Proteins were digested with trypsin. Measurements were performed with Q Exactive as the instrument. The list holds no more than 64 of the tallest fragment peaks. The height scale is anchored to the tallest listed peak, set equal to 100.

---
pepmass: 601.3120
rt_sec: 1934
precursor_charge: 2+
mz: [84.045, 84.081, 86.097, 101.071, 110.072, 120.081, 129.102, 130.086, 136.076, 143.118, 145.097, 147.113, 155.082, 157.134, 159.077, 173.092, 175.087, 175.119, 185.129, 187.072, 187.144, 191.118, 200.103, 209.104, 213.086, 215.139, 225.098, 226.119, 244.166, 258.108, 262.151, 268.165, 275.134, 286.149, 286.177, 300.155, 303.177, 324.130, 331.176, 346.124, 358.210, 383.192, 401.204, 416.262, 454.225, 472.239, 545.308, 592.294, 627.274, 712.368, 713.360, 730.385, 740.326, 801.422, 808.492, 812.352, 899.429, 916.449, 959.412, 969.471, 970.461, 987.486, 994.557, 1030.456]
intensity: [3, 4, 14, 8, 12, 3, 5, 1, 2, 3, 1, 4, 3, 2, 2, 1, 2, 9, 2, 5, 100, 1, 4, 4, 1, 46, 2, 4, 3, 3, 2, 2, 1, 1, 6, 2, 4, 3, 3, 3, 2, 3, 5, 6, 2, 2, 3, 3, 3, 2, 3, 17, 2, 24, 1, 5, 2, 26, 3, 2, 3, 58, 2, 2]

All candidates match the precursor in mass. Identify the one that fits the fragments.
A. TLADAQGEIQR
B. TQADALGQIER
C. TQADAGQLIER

The answer is A, TLADAQGEIQR. b and y ions matched in the spectrum: 12 for A, 3 for B and 2 for C.

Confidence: firm
Annotation: 187.144 a2, 987.486 y9, 215.139 b2, 916.449 y8, 801.422 y7, 730.385 y6, 86.097 L/I immonium, 175.119 y1, 101.071 Q immonium, 416.262 y3, 286.177 b3, 401.204 b4, 187.072 internal AD, 200.103 internal AQ, 303.177 y2, 713.360 y6-NH3, 84.045 E-H2O immonium, 970.461 y9-NH3, 545.308 y4, 258.108 internal ADA, 383.192 b4-H2O, 185.129 internal LA, 300.155 internal LAD, 454.225 b5-H2O, 969.471 y9-H2O, 159.077 internal AD-CO, 712.368 y6-H2O, 268.165 b3-H2O, 157.134 internal LA-CO, 472.239 b5, 286.149 y2-NH3